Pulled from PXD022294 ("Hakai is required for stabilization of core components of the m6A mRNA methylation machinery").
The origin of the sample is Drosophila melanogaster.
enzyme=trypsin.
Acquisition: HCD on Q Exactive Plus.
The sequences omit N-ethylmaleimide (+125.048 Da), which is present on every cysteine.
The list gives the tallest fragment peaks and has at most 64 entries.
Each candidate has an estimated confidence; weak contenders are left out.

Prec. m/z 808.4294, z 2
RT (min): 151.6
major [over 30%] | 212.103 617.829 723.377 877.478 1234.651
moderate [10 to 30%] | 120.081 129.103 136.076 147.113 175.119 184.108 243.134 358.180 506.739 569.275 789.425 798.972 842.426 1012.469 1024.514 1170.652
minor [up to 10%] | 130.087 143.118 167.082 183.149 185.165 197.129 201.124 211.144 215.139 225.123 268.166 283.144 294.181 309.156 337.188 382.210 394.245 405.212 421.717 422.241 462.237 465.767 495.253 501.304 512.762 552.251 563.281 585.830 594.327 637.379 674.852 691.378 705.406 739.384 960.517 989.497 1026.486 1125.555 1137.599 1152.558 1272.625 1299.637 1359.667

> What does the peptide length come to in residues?
A total of 15 residues.

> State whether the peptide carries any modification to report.
Yes (oxidation on M7).

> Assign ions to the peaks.
y1 (147.11), y2 (294.18), y5 (594.33), y8 (877.48), y9 (1024.51), y9 2+ (512.76), y10 (1137.60), y11 (1234.65), y11 2+ (617.83), y12 2+ (674.85), y13 2+ (723.38), b3 (268.17), b4 (382.21), b7 (739.38), y1-H2O (129.10), y1-NH3 (130.09), y9-CH4SO (960.52), y11-CH4SO (1170.65), y11-CH4SO 2+ (585.83), y13-CH4SO 2+ (691.38), b5-NH3 (462.24), a2 (143.12), internal-LP-CO (183.15), internal-PN-CO (184.11), internal-LP (211.14), internal-PN (212.10), internal-PNP (309.16), internal-PIM(ox) (358.18), internal-LPNP (422.24), internal-PNPIM(ox) (569.28), immonium F (120.08)

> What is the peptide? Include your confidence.
1. GLPNPIM(ox)PSVQTAFK (confident)